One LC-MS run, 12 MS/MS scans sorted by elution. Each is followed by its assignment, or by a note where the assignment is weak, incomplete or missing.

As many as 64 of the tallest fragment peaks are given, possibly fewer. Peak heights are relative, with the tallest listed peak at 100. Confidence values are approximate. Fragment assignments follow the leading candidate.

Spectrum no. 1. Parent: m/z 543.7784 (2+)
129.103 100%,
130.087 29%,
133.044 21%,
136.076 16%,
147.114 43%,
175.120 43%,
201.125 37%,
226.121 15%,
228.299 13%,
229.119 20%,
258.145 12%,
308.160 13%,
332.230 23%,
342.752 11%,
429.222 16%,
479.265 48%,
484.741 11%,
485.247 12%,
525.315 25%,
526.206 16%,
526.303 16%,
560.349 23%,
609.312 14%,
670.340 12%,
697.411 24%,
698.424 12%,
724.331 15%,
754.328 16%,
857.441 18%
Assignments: 147.114 y1, 332.230 y3, 560.349 y5, 697.411 y6, 857.441 y7, 429.222 y7^2+, 229.119 b2, 526.206 b4, 754.328 b6, 129.103 y1-H2O, 130.087 y1-NH3, 484.741 y8-H2O^2+, 201.125 a2, 133.044 immonium C(cam), 485.247 y8-H2O^2+ M+1
Sequence: VEC[+57.0215]HLDKGK with an M+1 precursor
Confidence in the match: confident, 99%
PTMs: carbamidomethylation on C3
Precursor neutral mass: 1085.542 Da (M+1 peak)

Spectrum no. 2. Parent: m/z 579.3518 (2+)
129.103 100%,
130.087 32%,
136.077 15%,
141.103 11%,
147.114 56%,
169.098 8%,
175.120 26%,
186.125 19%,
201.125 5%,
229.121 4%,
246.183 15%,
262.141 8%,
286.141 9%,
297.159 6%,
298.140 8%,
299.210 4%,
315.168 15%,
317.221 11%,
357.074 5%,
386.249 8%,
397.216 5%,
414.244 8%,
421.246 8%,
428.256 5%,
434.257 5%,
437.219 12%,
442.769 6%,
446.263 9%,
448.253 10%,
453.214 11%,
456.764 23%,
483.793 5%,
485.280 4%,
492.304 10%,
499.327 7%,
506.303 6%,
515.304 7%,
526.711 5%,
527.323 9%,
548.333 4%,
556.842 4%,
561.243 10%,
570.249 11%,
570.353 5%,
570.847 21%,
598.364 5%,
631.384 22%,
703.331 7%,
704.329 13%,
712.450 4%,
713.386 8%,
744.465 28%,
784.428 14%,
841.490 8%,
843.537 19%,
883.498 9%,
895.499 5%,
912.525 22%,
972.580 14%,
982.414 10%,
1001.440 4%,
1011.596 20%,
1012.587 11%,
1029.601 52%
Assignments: 147.114 y1, 246.183 y2, 317.221 y3, 446.263 y4, 631.384 y5, 744.465 y6, 843.537 y7, 972.580 y8, 1029.601 y9, 515.304 y9^2+, 186.125 b2, 315.168 b3, 527.323 b5, 841.490 b7, 421.246 b7^2+, 912.525 b8, 456.764 b8^2+, 1011.596 b9, 506.303 b9^2+, 129.103 y1-H2O, 130.087 y1-NH3, 299.210 y3-H2O, 428.256 y4-H2O, 169.098 b2-NH3, 297.159 b3-H2O, 298.140 b3-NH3, 895.499 b8-NH3, 448.253 b8-NH3^2+, 499.327 a5, 570.353 precursor-H2O^2+, 201.125 int. EV-CO, 229.121 int. EV, 286.141 int. GEV
Sequence: KGEVIK[+57.0215]EAVK
Confidence in the match: leaning, 75%
Precursor neutral mass: 1156.689 Da

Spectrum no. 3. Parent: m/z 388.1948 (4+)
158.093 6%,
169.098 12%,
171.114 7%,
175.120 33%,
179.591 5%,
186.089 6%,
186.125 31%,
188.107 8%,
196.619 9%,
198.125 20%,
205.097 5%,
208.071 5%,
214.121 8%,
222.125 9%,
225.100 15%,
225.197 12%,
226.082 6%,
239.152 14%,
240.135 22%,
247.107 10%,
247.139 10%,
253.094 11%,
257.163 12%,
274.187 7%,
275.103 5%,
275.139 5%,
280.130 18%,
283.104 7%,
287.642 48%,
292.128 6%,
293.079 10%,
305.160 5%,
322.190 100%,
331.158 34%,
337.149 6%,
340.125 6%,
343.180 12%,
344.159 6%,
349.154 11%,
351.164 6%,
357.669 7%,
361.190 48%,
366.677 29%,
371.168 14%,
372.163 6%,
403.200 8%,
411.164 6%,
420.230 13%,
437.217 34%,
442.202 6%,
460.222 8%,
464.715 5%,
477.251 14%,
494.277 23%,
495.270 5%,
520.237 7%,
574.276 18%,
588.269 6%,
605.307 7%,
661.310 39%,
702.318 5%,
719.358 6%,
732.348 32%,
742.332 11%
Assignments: 175.120 y1, 322.190 y2, 437.217 y3, 574.276 y4, 287.642 y4^2+, 661.310 y5, 331.158 y5^2+, 732.348 y6, 366.677 y6^2+, 257.163 b2, 420.230 b3, 477.251 b4, 605.307 b5, 719.358 b6, 158.093 y1-NH3, 305.160 y2-NH3, 357.669 y6-H2O^2+, 239.152 b2-H2O, 240.135 b2-NH3, 403.200 b3-NH3, 460.222 b4-NH3, 702.318 b6-NH3, 171.114 int. VA, 186.089 int. GQ, 186.125 int. NV-CO, 214.121 int. NV, 225.100 int. SH, 253.094 int. HD, 340.125 int. SHD, 349.154 int. QYG, 411.164 int. ASHD
Sequence: KQYGQNVASHDFR
Confidence in the match: confident, 99%
PTMs: none
Mass error: +4.4 ppm
Precursor neutral mass: 1548.750 Da
Peptide ends: one end was not made by the enzyme

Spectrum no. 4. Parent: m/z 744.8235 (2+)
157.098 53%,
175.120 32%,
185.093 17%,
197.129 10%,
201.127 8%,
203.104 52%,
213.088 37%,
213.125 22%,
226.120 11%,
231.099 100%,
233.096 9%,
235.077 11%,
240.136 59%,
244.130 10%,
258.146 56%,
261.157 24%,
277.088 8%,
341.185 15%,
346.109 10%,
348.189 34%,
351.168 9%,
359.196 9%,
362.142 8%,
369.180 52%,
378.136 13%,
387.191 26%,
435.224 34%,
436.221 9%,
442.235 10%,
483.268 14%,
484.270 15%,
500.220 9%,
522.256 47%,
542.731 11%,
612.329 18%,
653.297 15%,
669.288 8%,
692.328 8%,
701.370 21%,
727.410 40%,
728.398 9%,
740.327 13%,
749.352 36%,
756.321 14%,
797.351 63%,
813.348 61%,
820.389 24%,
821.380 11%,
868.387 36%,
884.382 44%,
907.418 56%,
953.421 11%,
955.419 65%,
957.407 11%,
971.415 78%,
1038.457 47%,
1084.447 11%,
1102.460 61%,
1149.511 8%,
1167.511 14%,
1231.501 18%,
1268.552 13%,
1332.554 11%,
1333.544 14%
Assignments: 261.157 y2, 348.189 y3, 435.224 y4, 522.256 y5, 669.288 y6, 756.321 y7, 813.348 y8, 884.382 y9, 971.415 y10, 1102.460 y11, 1231.501 y12, 1332.554 y13, 157.098 b2, 258.146 b3, 387.191 b4, 244.130 y2-NH3, 692.328 y7-CH4SO, 749.352 y8-CH4SO, 820.389 y9-CH4SO, 907.418 y10-CH4SO, 1038.457 y11-CH4SO, 1084.447 y11-H2O, 542.731 y11-H2O^2+, 1268.552 y13-CH4SO, 240.136 b3-H2O, 369.180 b4-H2O, 500.220 b5-H2O, 359.196 a4, 203.104 int. TE-CO, 213.088 int. TE-H2O, 231.099 int. TE, 235.077 int. SM[+15.9949], 362.142 int. TEM
Sequence: GVTEMSAGSM[+15.9949]SSSNK
Confidence in the match: leaning, 80%
Next best: GVTEM[+15.9949]SAGSMSSSNK, doubtful, 20%
The site of the modification is ambiguous.
Precursor neutral mass: 1487.632 Da

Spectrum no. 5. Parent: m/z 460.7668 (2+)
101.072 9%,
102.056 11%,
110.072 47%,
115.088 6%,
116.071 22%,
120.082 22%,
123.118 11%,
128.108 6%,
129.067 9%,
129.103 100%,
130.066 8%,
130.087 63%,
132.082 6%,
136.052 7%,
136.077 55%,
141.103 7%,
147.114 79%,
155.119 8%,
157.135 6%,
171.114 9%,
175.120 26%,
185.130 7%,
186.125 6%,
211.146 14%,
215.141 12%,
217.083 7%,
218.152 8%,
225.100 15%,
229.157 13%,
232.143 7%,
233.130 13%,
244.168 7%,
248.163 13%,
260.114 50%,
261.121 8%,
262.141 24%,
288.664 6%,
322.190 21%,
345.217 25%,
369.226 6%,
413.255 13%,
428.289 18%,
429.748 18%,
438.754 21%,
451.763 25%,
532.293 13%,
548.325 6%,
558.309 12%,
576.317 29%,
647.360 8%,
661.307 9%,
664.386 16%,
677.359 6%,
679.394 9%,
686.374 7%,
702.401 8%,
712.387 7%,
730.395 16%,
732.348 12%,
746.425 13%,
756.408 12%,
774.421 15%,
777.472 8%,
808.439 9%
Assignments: 147.114 y1, 248.163 y2, 345.217 y3, 664.386 y5, 777.472 y6, 413.255 b3, 576.317 b4, 288.664 b4^2+, 774.421 b6, 129.103 y1-H2O, 130.087 y1-NH3, 647.360 y5-NH3, 558.309 b4-H2O, 756.408 b6-H2O, 116.071 a1, 229.157 a2, 548.325 a4, 746.425 a6, 451.763 precursor-H2O^2+, 136.077 immonium Y
Sequence: [+42.0106]-TLRYPTK
Confidence in the match: fairly confident, 85%
PTMs: acetylation on the N-terminus
Mass error: +6.9 ppm
Precursor neutral mass: 919.519 Da

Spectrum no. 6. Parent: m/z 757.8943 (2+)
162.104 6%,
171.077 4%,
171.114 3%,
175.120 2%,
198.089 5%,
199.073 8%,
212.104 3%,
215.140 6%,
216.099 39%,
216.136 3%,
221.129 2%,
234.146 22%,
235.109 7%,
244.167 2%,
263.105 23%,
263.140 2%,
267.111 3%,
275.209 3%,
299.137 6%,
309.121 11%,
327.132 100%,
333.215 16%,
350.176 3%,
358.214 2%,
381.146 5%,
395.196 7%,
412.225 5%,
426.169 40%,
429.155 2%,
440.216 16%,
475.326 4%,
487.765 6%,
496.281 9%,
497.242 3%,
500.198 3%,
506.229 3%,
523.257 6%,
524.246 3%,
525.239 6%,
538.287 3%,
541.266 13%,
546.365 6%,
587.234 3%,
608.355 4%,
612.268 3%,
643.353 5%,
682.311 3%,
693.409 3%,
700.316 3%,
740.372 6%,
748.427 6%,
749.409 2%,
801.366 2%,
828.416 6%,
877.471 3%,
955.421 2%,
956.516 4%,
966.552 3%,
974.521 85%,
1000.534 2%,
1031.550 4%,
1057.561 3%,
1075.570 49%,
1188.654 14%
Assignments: 275.209 y2, 475.326 y4, 546.365 y5, 748.427 y7, 877.471 y8, 974.521 y9, 487.765 y9^2+, 1075.570 y10, 538.287 y10^2+, 1188.654 y11, 199.073 b2, 327.132 b3, 440.216 b4, 541.266 b5, 956.516 y9-H2O, 1057.561 y10-H2O, 309.121 b3-H2O, 523.257 b5-H2O, 171.077 a2, 299.137 a3, 412.225 a4, 215.140 int. IT, 500.198 int. PESDA, 587.234 int. PESDAS
Sequence: [+26.0157]-DGQITPESDASLKK
Confidence in the match: fairly confident, 85%
PTMs: an acetaldehyde adduct on the N-terminus
Mass error: +7.7 ppm
Precursor neutral mass: 1513.774 Da

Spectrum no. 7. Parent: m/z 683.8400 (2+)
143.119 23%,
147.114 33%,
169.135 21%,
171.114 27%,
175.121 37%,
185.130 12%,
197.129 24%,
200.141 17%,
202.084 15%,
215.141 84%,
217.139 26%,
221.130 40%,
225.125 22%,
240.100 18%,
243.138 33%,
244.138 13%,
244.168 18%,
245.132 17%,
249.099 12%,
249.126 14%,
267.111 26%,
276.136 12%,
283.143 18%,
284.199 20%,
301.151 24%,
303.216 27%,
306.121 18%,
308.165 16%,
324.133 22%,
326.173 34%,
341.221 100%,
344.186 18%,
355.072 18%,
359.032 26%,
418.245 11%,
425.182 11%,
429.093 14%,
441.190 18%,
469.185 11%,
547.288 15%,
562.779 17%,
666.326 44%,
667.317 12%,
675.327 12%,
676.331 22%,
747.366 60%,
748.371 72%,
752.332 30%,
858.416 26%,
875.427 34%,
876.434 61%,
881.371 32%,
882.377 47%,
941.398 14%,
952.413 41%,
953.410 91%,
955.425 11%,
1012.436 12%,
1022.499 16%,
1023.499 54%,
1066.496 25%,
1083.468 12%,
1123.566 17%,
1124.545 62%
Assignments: 147.114 y1, 303.216 y2, 418.245 y3, 547.288 y4, 676.331 y5, 747.366 y6, 875.427 y7, 1022.499 y8, 243.138 b2, 344.186 b3, 225.125 b2-H2O, 326.173 b3-H2O, 215.141 a2, 748.371 y6 M+1, 876.434 y7 M+1, 1023.499 y8 M+1
Sequence: ELTFQAEEDRK with an M+1 precursor
Confidence in the match: confident, 99%
PTMs: none
Precursor neutral mass: 1365.665 Da (M+1 peak)

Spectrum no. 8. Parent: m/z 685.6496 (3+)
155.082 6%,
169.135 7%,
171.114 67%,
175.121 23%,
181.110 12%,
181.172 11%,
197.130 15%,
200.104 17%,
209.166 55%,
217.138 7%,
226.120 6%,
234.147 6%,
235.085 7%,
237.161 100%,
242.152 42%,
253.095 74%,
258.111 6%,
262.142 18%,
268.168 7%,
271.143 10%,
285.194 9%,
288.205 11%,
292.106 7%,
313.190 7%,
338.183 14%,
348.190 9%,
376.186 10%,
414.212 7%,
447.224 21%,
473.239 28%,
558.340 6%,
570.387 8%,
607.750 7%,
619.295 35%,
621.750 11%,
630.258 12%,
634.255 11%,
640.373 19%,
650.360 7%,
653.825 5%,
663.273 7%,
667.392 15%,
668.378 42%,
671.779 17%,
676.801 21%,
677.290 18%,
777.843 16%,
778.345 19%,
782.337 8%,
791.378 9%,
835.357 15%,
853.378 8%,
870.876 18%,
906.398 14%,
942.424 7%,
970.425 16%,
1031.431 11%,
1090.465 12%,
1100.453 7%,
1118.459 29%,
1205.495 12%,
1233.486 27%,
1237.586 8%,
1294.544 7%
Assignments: 262.142 y2, 376.186 y3, 447.224 y4, 782.337 y7, 853.378 y8, 1237.586 y11, 619.295 y11^2+, 777.843 y14^2+, 835.357 y15^2+, 870.876 y16^2+, 906.398 y17^2+, 970.425 y19^2+, 171.114 b2, 242.152 b3, 313.190 b4, 285.194 a4, 200.104 int. GAA, 258.111 int. AAD, 271.143 int. GAAA, 778.345 y14^2+ M+1
Sequence: LGAAADSDN[+0.9840]DRIAYGDANDK with an M+2 precursor
Confidence in the match: fairly confident, 90%
PTMs: deamidation on N9
Precursor neutral mass: 2053.927 Da (M+2 peak)

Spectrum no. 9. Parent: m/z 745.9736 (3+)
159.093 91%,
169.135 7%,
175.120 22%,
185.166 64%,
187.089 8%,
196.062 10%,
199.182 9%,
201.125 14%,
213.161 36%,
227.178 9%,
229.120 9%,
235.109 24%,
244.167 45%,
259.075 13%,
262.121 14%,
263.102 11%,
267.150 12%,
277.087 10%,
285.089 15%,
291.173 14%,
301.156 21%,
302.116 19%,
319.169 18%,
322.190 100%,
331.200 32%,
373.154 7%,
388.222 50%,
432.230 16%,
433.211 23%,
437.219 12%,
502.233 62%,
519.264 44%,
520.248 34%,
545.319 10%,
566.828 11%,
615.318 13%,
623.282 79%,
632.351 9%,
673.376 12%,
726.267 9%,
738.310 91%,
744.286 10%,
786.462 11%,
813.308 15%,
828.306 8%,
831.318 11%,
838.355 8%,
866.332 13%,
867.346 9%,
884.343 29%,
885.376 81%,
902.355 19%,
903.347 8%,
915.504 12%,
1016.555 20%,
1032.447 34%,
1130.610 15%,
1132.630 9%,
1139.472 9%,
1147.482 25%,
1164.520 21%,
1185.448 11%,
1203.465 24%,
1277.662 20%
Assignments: 175.120 y1, 322.190 y2, 437.219 y3, 623.282 y5, 738.310 y6, 885.376 y7, 1032.447 y8, 1147.482 y9, 277.087 b2, 744.286 b6, 831.318 b7, 902.355 b8, 1203.465 b10, 259.075 b2-H2O, 813.308 b7-H2O, 838.355 b8-CH4SO, 884.343 b8-H2O, 1139.472 b10-CH4SO, 1185.448 b10-H2O, 235.109 int. DF-CO, 263.102 int. DF, 302.116 int. WD, 373.154 int. AWD, 159.093 immonium W
Sequence: EM[+15.9949]VC[+57.0215]HASAWDFFDGEDFR with an M+1 precursor
Confidence in the match: confident, 99%
PTMs: oxidation on M2 and carbamidomethylation on C4
Precursor neutral mass: 2234.899 Da (M+1 peak)

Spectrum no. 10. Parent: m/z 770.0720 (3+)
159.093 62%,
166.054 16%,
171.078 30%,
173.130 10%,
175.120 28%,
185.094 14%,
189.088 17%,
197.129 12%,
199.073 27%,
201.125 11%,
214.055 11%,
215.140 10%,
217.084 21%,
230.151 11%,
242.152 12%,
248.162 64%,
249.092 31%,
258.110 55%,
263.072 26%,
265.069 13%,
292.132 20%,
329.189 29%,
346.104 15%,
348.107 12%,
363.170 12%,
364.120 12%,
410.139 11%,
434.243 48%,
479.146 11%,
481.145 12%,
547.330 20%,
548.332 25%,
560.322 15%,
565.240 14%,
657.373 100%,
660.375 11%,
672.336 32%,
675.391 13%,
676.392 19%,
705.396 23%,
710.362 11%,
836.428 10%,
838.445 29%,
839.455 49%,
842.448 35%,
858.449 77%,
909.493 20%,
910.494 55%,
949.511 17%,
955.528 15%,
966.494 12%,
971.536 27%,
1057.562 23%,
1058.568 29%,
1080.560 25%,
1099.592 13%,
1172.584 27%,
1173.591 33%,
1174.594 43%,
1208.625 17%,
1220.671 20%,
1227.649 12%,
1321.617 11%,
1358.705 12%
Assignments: 175.120 y1, 560.322 y5, 657.373 y6, 329.189 y6^2+, 858.449 y8, 971.536 y9, 1099.592 y10, 1227.649 y11, 1358.705 y12, 258.110 b3, 836.428 b8, 949.511 b9, 1080.560 b10, 1208.625 b11, 909.493 y16-H2O^2+
Sequence: AGEITVQHLMQQLSNPGLQSR with an M+1 precursor
Confidence in the match: confident, 99%
PTMs: none
Precursor neutral mass: 2307.194 Da (M+1 peak)

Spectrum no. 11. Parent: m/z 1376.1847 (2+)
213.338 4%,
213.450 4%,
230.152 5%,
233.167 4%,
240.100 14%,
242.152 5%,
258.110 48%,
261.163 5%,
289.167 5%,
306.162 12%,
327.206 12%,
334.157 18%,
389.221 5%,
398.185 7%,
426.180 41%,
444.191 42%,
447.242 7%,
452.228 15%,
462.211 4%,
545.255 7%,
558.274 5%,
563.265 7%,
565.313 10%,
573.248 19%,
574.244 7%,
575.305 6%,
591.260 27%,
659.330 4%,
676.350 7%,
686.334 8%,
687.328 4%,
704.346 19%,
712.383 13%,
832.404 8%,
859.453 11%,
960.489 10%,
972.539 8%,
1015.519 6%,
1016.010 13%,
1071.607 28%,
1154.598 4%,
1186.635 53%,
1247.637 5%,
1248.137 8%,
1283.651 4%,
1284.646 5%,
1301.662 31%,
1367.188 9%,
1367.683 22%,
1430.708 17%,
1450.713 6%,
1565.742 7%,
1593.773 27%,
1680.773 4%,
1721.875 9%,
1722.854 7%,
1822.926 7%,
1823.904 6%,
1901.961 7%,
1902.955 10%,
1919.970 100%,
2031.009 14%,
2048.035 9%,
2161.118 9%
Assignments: 289.167 y2, 452.228 y3, 565.313 y4, 712.383 y5, 859.453 y6, 972.539 y7, 1071.607 y8, 1186.635 y9, 1301.662 y10, 1430.708 y11, 1593.773 y12, 1721.875 y13, 1822.926 y14, 1919.970 y15, 960.489 y15^2+, 2048.035 y16, 2161.118 y17, 1154.598 y18^2+, 1247.637 y19^2+, 258.110 b2, 444.191 b3, 591.260 b4, 704.346 b5, 832.404 b6, 1450.713 b11, 1565.742 b12, 1680.773 b13, 1283.651 y10-H2O, 1284.646 y10-NH3, 1901.961 y15-H2O, 1902.955 y15-NH3, 2031.009 y16-NH3, 1015.519 y16-H2O^2+, 1016.010 y16-NH3^2+, 240.100 b2-H2O, 426.180 b3-H2O, 573.248 b4-H2O, 686.334 b5-H2O, 563.265 a4, 676.350 a5, 1367.188 precursor-H2O^2+, 1367.683 precursor-NH3^2+, 230.152 int. TK, 233.167 int. FL-CO, 242.152 int. LQ, 261.163 int. FL, 306.162 int. WF-CO, 327.206 int. PTK, 334.157 int. WF, 389.221 int. FLQ, 447.242 int. WFL, 575.305 int. QWFL, 1248.137 y19^2+ M+1
Sequence: EQWFLQPTKYEN[+0.9840]DVLFFIYNR
Confidence in the match: confident, 99%
PTMs: deamidation on N12
Mass error: +6.1 ppm
Precursor neutral mass: 2750.355 Da

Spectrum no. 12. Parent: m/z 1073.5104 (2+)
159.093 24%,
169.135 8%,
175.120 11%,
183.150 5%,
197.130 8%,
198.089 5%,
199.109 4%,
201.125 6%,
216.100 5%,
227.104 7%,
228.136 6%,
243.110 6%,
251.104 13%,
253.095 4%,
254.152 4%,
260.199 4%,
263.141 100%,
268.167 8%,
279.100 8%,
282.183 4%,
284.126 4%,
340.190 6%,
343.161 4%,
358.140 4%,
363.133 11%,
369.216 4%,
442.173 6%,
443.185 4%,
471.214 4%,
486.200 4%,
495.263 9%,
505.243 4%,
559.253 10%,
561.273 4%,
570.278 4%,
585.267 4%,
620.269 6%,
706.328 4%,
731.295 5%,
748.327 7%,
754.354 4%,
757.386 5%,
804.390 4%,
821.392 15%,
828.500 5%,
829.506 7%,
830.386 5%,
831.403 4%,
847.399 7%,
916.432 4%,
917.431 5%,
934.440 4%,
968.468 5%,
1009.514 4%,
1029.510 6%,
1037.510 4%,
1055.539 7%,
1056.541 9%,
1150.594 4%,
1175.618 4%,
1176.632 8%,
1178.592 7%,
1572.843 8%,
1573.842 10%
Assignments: 821.392 y8, 968.468 y9, 263.141 b2, 505.243 b4, 620.269 b5, 748.327 b6, 847.399 b7, 934.440 b8, 561.273 y6-CH4SO, 706.328 y7-H2O, 731.295 b6-NH3, 830.386 b7-NH3, 916.432 b8-H2O, 1029.510 b9-H2O, 198.089 int. ASG-H2O, 216.100 int. ASG, 268.167 int. PVA, 343.161 int. DQV, 358.140 int. NQD, 363.133 int. ASGM[+15.9949], 486.200 int. NQDQ, 917.431 b8-H2O M+1
Sequence: VYNQDQVSIMFPVASGM[+15.9949]PF
Confidence in the match: fairly confident, 85%
Next best: VYNQDQVSIMFP[+15.9949]VASGMPF, doubtful, 5%
The site of the modification is ambiguous.
PTMs: oxidation on M17
Mass error: +7.1 ppm
Precursor neutral mass: 2145.006 Da
Peptide ends: one end was not made by the enzyme

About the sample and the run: Origin (species): Bombyx mori. Conditions of this sample: material: whole animal; time: egg, freshly laid (white); stage: egg. Digestion of the proteins employed trypsin. MS instrument: Orbitrap Exploris 480 | fragmentation: HCD.